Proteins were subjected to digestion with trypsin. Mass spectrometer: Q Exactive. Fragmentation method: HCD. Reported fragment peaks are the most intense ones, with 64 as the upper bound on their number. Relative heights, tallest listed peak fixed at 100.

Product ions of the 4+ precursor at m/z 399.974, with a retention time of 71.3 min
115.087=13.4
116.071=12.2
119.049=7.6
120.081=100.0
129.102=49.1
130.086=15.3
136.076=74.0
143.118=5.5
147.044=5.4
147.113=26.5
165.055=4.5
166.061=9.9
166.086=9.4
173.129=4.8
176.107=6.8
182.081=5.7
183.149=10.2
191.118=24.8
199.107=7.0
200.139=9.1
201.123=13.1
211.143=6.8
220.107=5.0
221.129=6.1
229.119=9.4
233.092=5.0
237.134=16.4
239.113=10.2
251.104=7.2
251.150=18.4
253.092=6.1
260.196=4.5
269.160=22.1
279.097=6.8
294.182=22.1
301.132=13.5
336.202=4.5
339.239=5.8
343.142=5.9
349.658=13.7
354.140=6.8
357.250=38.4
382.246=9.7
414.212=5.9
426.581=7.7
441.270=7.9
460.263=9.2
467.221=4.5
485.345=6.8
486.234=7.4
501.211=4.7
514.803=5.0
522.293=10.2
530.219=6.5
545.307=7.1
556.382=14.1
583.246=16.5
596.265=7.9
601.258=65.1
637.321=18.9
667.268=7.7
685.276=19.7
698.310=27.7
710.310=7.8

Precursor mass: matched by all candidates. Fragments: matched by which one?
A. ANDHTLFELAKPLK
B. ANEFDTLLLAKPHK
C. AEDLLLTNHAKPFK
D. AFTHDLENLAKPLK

The answer is D. Matches among the b and y ions: 6 for A, 2 for B, 2 for C and 8 for D.

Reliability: 99%
Peaks accounted for: immonium F = 120.081, y1-H2O = 129.102, y1-NH3 = 130.086, y1 = 147.113, a2 = 191.118, b4-H2O^2 = 220.107, y2 = 260.196, y3-H2O = 339.239, int. THD = 354.140, y3 = 357.250, b11^3 = 414.212, y11^3 = 426.581, y12^3 = 460.263, int. THDL = 467.221, y4 = 485.345, int. FTHD = 501.211, y5 = 556.382